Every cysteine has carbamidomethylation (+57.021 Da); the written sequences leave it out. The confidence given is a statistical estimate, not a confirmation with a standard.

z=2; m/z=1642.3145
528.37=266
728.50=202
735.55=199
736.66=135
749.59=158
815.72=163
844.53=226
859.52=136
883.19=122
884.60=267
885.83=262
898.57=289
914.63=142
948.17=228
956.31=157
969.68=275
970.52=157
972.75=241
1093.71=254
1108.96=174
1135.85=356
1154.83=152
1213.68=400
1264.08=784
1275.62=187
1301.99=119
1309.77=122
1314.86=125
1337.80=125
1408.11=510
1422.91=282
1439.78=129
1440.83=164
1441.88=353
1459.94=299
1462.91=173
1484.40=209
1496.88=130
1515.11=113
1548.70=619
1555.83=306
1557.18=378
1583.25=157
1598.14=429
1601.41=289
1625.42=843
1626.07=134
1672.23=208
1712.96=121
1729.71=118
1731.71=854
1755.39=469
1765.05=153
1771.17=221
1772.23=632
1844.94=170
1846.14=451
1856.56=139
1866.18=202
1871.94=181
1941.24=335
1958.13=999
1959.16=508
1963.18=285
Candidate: ATNALKESNGLIDSVTDDEILEAYQLMTTK
Confidence in the match: 60%
Competing matches: other, 40%
Marked peaks: 884.60 is y7, 1439.78 is y12, 728.50 is b7, 1729.71 is b17, 1844.94 is b18, 1309.77 is b13-H2O, 1496.88 is b15-NH3, 1712.96 is b17-NH3

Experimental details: This one is from Staphylococcus aureus subsp. aureus str. Newman. Sample details: strain: Newman; material: cells; medium: chemically defined medium without methionine; treatment: methionine addition after methionine deprivation; dose: 10 mM methionine. The protease here was trypsin. Fragment tolerance: 0.5 m/z.